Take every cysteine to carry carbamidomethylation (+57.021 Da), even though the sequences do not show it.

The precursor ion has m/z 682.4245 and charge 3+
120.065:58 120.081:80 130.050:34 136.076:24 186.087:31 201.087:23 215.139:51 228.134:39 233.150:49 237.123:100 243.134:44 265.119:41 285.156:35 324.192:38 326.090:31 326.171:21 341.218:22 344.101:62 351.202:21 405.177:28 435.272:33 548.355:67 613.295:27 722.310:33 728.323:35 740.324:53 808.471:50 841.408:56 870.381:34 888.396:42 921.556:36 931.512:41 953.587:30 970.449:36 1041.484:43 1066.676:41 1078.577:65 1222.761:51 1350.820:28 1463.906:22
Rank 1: VQLAAVLQGVIAQQLLPRK, probability 90%
Modified residues: none; Precursor mass error: -0.2 ppm; Intensity explained: 16%; Backbone bonds with an ion: 7 of 18; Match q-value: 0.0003
Peak identities:
228.134: b(2)
324.192: b(3)-NH3
341.218: b(3)
953.587: y(8)
1066.676: y(9)
1222.761: y(11)
1350.820: y(12)
1463.906: y(13)

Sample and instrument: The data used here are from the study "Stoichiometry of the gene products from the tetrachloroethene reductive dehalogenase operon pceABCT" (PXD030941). The digestion used trypsin. The spectra were recorded on Orbitrap Exploris 480.